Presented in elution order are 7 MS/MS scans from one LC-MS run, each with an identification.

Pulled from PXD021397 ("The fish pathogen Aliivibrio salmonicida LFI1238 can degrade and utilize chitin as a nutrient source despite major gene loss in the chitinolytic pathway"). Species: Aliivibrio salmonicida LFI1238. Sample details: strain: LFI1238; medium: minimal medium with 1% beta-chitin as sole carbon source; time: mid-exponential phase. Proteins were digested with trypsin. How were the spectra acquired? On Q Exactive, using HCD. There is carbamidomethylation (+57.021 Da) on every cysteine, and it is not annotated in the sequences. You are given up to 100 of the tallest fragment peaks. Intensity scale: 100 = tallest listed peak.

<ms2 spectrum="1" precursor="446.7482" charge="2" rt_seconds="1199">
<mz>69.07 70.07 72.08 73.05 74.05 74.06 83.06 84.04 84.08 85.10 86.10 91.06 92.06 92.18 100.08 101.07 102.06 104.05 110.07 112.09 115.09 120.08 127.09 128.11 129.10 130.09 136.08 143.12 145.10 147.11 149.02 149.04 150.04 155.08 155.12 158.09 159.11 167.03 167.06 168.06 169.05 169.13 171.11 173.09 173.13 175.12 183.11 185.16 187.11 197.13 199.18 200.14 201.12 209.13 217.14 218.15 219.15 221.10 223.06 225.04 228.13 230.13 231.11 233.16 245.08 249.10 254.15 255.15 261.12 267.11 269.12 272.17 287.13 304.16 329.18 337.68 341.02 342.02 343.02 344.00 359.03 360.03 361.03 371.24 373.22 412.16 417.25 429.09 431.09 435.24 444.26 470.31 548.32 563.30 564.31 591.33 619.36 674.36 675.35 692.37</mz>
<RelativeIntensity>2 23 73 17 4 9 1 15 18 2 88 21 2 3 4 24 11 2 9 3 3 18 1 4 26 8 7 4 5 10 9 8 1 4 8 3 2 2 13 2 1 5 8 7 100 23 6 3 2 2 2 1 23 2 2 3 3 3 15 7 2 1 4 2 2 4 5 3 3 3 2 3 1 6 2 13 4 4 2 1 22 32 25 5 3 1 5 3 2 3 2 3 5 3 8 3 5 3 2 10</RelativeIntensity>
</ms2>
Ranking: {"TVQFIER": 0.99}
Modifications: none | Taxon: Aliivibrio salmonicida | Order not fixed by the main ion series: T1-V2
Labelled peaks:
immonium V 72.08
a1+ 74.06
immonium E-H2O 84.04
immonium L/I 86.10
immonium Q 101.07
immonium E 102.06
immonium R-NH3 112.09
immonium F 120.08
y1-NH3+ 158.09
a2+ 173.13
y1+ 175.12
b2-H2O+ 183.11
VQ-CO internal 200.14
b2+ 201.12
VQ internal 228.13
y2-NH3+ 287.13
y2+ 304.16
b3+ 329.18
y5-H2O++ 337.68
y3+ 417.25
y4+ 564.31
y5-H2O+ 674.36
y5-NH3+ 675.35
y5+ 692.37

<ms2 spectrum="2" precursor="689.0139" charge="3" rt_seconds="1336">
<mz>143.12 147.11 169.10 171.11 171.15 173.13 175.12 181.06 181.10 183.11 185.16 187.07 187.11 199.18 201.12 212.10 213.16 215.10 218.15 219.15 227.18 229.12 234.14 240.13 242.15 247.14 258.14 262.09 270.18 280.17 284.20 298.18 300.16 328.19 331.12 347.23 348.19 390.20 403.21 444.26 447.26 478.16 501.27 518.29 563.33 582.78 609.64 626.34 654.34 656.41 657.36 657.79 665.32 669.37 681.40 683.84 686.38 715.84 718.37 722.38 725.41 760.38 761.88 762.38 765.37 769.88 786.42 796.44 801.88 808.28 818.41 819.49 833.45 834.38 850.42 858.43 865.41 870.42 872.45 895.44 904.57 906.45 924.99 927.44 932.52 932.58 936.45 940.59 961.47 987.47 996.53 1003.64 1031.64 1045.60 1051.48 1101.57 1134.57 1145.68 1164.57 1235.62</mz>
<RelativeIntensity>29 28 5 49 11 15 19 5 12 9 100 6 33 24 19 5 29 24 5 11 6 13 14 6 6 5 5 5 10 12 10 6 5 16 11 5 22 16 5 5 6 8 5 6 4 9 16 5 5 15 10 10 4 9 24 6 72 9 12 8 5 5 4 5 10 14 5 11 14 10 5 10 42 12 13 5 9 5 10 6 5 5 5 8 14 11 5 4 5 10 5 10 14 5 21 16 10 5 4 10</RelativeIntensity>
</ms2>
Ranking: {"LVDSQSENM(+15.99)IVFPAKNEK": 0.99}
Modifications: oxidation on M9 | Taxon: Aliivibrio salmonicida | Order not fixed by the main ion series: L1-V2, S4-Q5, E7-M9, P13-A14
Labelled peaks:
y1+ 147.11
a2+ 185.16
b2+ 213.16
y2-H2O+ 258.14
b3+ 328.19
DSQ internal 331.12
y3+ 390.20
FPAK internal 444.26
SENM(+15.99) internal 478.16
y4-NH3+ 501.27
y4+ 518.29
y6+ 686.38
y12++ 718.37
y13++ 761.88
y7+ 833.45
b16++ 895.44
y8+ 932.52
y9+ 1045.60

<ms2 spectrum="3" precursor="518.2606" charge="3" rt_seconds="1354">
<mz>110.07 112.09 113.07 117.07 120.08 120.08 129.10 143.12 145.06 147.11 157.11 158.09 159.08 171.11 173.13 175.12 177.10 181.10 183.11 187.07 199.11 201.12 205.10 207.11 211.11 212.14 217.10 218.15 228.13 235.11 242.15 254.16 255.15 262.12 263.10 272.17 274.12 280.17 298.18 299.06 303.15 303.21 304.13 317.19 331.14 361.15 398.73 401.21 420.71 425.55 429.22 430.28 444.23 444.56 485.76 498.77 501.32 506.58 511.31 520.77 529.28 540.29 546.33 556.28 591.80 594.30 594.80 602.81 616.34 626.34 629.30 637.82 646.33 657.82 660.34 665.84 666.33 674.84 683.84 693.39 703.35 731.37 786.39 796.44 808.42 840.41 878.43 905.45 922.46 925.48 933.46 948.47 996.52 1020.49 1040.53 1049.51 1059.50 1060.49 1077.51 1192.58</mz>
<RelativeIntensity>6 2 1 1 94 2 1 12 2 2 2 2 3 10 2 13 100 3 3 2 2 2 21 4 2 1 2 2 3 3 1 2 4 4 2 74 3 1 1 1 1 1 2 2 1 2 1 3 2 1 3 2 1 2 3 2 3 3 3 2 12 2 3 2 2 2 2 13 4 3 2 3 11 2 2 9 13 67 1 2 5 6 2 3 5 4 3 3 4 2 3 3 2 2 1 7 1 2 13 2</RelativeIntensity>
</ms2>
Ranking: {"GFGSFSLHYREPR": 0.99}
Modifications: none | Taxon: Aliivibrio salmonicida | Order not fixed by the main ion series: G1-F2, H8-R10
Labelled peaks:
immonium H 110.07
immonium R-NH3 112.09
GS-CO internal 117.07
immonium F 120.08
GS internal 145.06
y1-H2O+ 157.11
y1-NH3+ 158.09
SL-CO internal 173.13
y1+ 175.12
a2+ 177.10
SL-H2O internal 183.11
SL internal 201.12
b2+ 205.10
SF-CO internal 207.11
SF-H2O internal 217.10
SF internal 235.11
y2-H2O+ 254.16
y2-NH3+ 255.15
b3+ 262.12
y2+ 272.17
b4-H2O+ 331.14
y3+ 401.21
y6-NH3++ 420.71
y6++ 429.22
y7++ 485.76
y8-NH3++ 520.77
y8++ 529.28
y4-NH3+ 540.29
y9-NH3++ 594.30
y9-NH3++ iso1 594.80
y9++ 602.81
y10-NH3++ 637.82
y10++ 646.33
y11-H2O++ 665.84
y11-NH3++ 666.33
y11++ 674.84
y5-NH3+ 703.35
y6-NH3+ 840.41
y8-NH3+ 1040.53
Likely also present: GLAPTVVTM(+15.99)ADAEGLDAHKR (4+, m/z 517.77): b2+ 171.11, b3+ 242.15, y2+ 303.21, y4+ 511.31, y5+ 626.34, y7+ 796.44, y8+ 925.48, y9+ 996.52

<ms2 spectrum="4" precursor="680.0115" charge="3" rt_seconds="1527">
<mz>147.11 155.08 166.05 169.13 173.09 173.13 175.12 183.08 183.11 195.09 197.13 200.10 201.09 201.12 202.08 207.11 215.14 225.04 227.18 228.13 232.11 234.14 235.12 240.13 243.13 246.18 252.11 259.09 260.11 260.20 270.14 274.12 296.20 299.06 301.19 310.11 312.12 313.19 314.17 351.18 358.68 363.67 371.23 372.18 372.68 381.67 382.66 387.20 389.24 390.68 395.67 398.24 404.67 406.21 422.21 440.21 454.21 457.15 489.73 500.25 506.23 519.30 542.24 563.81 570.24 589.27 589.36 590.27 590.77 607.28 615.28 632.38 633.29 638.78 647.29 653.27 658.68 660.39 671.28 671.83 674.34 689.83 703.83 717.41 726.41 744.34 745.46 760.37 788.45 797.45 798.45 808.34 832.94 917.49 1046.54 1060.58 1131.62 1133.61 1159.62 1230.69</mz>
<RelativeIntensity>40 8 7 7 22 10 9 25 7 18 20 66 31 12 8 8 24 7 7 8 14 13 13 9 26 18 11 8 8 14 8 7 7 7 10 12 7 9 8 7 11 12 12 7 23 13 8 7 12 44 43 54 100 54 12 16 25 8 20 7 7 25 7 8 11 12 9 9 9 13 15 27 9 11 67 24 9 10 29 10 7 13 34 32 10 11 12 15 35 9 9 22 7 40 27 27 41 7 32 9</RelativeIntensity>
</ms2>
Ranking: {"HGDM(+15.99)LTHVASNNILICVK": 0.99}
Modifications: oxidation on M4 | Taxon: Aliivibrio salmonicida | Order not fixed by the main ion series: H1-G2, S10-N11
Labelled peaks:
y1+ 147.11
b2+ 195.09
LT-H2O internal 197.13
SN internal 202.08
LT internal 215.14
IL internal 227.18
NI internal 228.13
CV-CO internal 232.11
y2+ 246.18
CV internal 260.11
IC internal 274.12
b3+ 310.11
LIC internal 387.20
b7-H2O++ 395.67
b7++ 404.67
y3+ 406.21
b8++ 454.21
b4+ 457.15
b9++ 489.73
b5-CH4SO+ 506.23
y4+ 519.30
a5+ 542.24
b5+ 570.24
b11++ 590.27
b11++ iso1 590.77
b6-CH4SO+ 607.28
y5+ 632.38
b12-NH3++ 638.78
b12++ 647.29
b6-H2O+ 653.27
prec-CH4SO+++ 658.68
b6+ 671.28
prec-NH3+++ 674.34
b13++ 703.83
b7-CH4SO+ 744.34
y6+ 745.46
b14++ 760.37
b7+ 808.34
y9+ 1060.58
y10+ 1131.62
y11+ 1230.69
Likely also present: HNVTKPVVSYIAGVTAPPGK (3+, m/z 679.05): b2+ 252.11, y3+ 301.19, b3+ 351.18, y4+ 398.24, y8+ 726.41, y9+ 797.45

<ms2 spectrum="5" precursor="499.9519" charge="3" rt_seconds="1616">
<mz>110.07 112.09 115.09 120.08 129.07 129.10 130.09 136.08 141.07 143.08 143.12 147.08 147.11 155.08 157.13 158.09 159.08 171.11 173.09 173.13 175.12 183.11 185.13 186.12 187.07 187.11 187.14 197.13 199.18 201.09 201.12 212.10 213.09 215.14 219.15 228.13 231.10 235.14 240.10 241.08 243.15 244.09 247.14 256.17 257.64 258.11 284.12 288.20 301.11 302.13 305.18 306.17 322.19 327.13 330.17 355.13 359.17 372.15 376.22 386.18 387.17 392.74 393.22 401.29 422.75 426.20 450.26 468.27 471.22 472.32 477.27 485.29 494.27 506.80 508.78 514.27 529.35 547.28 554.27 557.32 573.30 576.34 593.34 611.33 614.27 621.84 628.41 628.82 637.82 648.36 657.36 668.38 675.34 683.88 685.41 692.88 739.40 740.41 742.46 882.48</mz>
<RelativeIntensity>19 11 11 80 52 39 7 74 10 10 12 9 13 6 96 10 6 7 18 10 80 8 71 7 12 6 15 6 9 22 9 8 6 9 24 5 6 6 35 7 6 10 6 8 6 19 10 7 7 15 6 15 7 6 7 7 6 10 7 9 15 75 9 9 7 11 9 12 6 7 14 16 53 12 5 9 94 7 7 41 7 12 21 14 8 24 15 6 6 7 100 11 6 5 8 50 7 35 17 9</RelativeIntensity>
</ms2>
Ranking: {"LAAETIDVSLPGRR": 0.99}
Modifications: none | Taxon: Aliivibrio salmonicida | Order not fixed by the main ion series: S9-L10, P11-R13
Labelled peaks:
immonium R-NH3 112.09
a2+ 157.13
y1-NH3+ 158.09
y1+ 175.12
b2+ 185.13
y4++ 243.15
b3+ 256.17
AET-H2O internal 284.12
AET internal 302.13
TID internal 330.17
y7++ 392.74
y8++ 450.26
y4-NH3+ 468.27
y4+ 485.29
prec-NH3+++ 494.27
y9++ 506.80
y10++ 557.32
y11++ 621.84
y12-H2O++ 648.36
y12++ 657.36
y6-NH3+ 668.38
y13-H2O++ 683.88
y6+ 685.41
y13++ 692.88
y8-NH3+ 882.48
Likely also present: CTIESGLYVTAGTK (3+, m/z 500.59): y1+ 147.11, y3+ 305.18, y4+ 376.22, y5+ 477.27, y6+ 576.34, y7+ 739.40

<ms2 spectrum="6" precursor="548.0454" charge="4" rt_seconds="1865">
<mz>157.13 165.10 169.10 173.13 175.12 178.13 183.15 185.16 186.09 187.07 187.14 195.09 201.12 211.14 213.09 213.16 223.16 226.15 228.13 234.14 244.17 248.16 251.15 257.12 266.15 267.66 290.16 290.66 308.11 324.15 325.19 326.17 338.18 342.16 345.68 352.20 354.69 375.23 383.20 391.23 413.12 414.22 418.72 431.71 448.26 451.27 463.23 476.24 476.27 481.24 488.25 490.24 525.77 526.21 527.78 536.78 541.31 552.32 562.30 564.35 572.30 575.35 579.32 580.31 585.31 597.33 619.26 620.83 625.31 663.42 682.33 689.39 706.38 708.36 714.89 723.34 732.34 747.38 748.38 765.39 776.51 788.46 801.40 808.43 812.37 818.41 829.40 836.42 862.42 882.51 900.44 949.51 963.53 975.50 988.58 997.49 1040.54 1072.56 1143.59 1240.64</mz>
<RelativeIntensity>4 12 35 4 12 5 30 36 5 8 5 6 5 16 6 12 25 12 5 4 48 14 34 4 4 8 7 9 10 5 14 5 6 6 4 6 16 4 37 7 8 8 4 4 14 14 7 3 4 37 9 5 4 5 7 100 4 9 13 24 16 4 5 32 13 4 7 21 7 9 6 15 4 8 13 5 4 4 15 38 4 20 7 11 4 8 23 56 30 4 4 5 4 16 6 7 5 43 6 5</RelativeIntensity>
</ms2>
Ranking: {"HITEVQGAIPAPLNYHGFPK": 0.99}
Modifications: none | Taxon: Aliivibrio salmonicida | Order not fixed by the main ion series: H1-I2, P19-K20
Labelled peaks:
PA internal 169.10
IP-CO internal 183.15
QG internal 186.09
HG internal 195.09
IP internal 211.14
a2+ 223.16
y2-H2O+ 226.15
VQ internal 228.13
y2+ 244.17
b2+ 251.15
QGA internal 257.12
PAP internal 266.15
b5++ 290.66
PLN internal 325.19
HGF internal 342.16
b6-H2O++ 345.68
b3+ 352.20
b6++ 354.69
b7++ 383.20
y3+ 391.23
y11+++ 414.22
b8++ 418.72
y7++ 431.71
y4+ 448.26
b4-H2O+ 463.23
b4+ 481.24
y8++ 488.25
y9++ 536.78
a5+ 552.32
b5-H2O+ 562.30
y10++ 572.30
b5+ 580.31
y5+ 585.31
y11++ 620.83
PLNYH internal 625.31
PLNYHG internal 682.33
b6+ 708.36
b7-H2O+ 747.38
y6+ 748.38
b7+ 765.39
a8+ 808.43
b8-H2O+ 818.41
b8+ 836.42
y7+ 862.42
b9+ 949.51
y8+ 975.50
y9+ 1072.56
y10+ 1143.59
y11+ 1240.64

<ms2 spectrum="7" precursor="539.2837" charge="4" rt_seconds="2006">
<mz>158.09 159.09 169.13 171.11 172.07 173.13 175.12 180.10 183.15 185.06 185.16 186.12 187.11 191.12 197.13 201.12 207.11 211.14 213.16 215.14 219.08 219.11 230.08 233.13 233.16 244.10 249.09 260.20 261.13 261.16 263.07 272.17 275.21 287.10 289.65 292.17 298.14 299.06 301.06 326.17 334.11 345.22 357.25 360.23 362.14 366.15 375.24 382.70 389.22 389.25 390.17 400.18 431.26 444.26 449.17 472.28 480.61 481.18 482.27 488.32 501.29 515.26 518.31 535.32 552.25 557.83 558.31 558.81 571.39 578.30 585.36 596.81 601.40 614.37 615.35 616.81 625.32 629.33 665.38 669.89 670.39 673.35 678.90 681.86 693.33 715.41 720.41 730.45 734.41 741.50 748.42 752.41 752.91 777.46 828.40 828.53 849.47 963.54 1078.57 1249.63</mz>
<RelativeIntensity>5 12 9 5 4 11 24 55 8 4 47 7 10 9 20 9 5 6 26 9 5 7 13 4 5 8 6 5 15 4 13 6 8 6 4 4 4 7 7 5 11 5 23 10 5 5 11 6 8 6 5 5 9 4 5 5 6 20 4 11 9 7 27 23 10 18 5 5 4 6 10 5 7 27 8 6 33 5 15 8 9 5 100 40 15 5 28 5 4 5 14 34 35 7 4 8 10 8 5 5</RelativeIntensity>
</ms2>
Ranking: {"VLFAM(+15.99)DVLGNDWNKPYKK": 0.99}
Modifications: oxidation on M5 | Taxon: Aliivibrio salmonicida | Order not fixed by the main ion series: V1-L2, N13-K14, P15-Y16
Labelled peaks:
immonium W 159.09
a2+ 185.16
b2+ 213.16
y2+ 275.21
GND internal 287.10
AM(+15.99)D internal 334.11
b3+ 360.23
M(+15.99)DV internal 362.14
FAM(+15.99) internal 366.15
KPY internal 389.22
LGND internal 400.18
b4+ 431.26
FAM(+15.99)D internal 481.18
y7++ 482.27
y4+ 535.32
b5+ 578.30
y9++ 596.81
y10-NH3++ 616.81
y10++ 625.32
b6-CH4SO+ 629.33
y11-NH3++ 673.35
y11++ 681.86
b6+ 693.33
y6+ 777.46
y7+ 963.54
y8+ 1078.57
y10+ 1249.63
Likely also present: LM(+15.99)EIIRDELITVR (3+, m/z 539.64): y1+ 175.12, b2+ 261.13, y3+ 375.24, b3+ 390.17, y4+ 488.32, y5+ 601.40, y6+ 730.45